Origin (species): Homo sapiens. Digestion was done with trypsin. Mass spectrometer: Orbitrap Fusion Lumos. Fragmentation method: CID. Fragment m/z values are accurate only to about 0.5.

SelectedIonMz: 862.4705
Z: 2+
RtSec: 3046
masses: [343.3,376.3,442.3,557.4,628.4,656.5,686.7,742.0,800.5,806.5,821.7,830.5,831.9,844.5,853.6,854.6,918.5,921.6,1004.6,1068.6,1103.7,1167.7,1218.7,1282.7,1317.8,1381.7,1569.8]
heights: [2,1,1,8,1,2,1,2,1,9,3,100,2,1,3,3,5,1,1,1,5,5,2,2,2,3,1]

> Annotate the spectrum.
343.3 [b1], 376.3 [y1], 442.3 [b2], 557.4 [b3], 656.5 [b4], 806.5 [y5], 853.6 [p-H2O²⁺], 918.5 [b6], 1167.7 [y8], 1282.7 [y9], 1381.7 [y10]

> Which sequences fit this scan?
[+229.1629]-IVDVM[+15.9949]DSSQQK[+229.1629]
Conf.: 99%
Other candidates: -

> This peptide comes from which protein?
WD repeat and HMG-box DNA-binding protein 1 (WDHD1, O75717), residues 120 to 130.